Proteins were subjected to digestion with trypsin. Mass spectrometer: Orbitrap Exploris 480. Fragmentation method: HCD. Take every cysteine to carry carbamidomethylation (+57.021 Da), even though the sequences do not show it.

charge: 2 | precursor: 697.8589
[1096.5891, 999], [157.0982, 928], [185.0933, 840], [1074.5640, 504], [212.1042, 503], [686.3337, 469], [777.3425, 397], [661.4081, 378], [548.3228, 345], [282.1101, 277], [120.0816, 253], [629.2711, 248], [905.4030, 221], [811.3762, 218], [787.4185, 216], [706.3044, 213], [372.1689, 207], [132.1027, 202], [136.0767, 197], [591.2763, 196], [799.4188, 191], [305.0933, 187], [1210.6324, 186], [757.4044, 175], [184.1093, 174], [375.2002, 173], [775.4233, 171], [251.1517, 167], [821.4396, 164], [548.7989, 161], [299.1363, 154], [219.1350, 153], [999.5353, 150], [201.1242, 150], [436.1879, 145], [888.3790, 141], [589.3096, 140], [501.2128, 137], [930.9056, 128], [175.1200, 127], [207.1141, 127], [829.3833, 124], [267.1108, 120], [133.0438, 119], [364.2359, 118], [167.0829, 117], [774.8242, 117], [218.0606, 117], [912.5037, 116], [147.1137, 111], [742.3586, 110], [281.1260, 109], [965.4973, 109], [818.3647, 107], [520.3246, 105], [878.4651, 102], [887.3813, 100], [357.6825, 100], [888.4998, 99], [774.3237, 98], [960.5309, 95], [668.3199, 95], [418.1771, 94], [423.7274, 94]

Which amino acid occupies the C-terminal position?
L/I, that is, leucine or isoleucine.

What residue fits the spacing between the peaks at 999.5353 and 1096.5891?
The gap equals 97.0538 and corresponds to proline (P), which has a residue mass of 97.0528.

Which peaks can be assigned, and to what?
132.1027 (y1), 133.0438 (Imm-C(cam)), 157.0982 (a2), 167.0829 (b2-H2O), 184.1093 (internal PN-CO), 185.0933 (b2), 201.1242 (y2-H2O), 212.1042 (internal PN), 218.0606 (internal CG), 219.1350 (y2), 251.1517 (internal LH), 281.1260 (b3-H2O), 282.1101 (b3-NH3), 299.1363 (b3), 305.0933 (internal CGS), 364.2359 (internal LLH), 418.1771 (y4-H2O), 423.7274 (b8++), 436.1879 (y4), 548.3228 (internal PSLLH), 548.7989 (y10++), 661.4081 (internal PSLLHL), 668.3199 (y6-H2O), 686.3337 (y6), 799.4188 (y7), 912.5037 (y8), 999.5353 (y9), 1096.5891 (y10), 1210.6324 (y11)

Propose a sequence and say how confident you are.
SPNPSLLHLCGSL
Match probability: 0.99

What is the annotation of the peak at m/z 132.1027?
At m/z 132.1027: y1, corresponding to the last residue (L), charge 1+.